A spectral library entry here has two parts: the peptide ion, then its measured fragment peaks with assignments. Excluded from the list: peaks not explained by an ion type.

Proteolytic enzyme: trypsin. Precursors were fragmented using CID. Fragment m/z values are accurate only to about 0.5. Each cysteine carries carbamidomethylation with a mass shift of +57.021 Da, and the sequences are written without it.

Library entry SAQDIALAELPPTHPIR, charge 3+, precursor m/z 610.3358
409.20 | 100 <y7++>
465.77 | 8 <y8++>
530.37 | 10 <y9++>
557.86 | 47 <y15+++>
565.85 | 18 <y10++>
586.10 | 6 <b6+>
622.19 | 10 <y11++>
657.94 | 42 <y12++>
771.97 | 30 <y14++>
835.97 | 34 <y15++>
Posterior probability: 99%